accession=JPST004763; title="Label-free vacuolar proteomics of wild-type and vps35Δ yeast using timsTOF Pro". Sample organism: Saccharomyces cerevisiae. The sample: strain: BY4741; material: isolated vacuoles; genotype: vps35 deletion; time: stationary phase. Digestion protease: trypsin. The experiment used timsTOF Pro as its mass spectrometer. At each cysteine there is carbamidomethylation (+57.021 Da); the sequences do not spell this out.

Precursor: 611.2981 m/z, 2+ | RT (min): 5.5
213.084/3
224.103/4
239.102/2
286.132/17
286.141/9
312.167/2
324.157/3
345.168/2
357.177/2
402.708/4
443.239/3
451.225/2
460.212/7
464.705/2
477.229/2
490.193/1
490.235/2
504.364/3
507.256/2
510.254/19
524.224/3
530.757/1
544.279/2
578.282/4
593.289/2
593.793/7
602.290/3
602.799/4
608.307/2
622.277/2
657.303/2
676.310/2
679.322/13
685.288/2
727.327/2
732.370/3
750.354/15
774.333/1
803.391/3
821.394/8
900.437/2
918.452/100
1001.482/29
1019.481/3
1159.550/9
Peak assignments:
578.282: y5
679.322: y6
750.354: y7
821.394: y8
918.452: y9
1019.481: y10
510.254: y10++
803.391: y8-H2O
900.437: y9-H2O
451.225: y9-NH3++
1001.482: y10-H2O
286.141: b3-H2O
602.290: precursor-H2O++
602.799: precursor-NH3++
Hits:
1) TTTPAATSEQSK (prob. 0.99)
Molecular formula: C49H84N14O22; Precursor mass error: -5.6 ppm; Bonds covered: 6 of 11; From protein: Protein HBT1 (HBT1, Q07653); Residues: 131-142; Protein's organism: Saccharomyces cerevisiae; Stretches of unproven order: S8-K12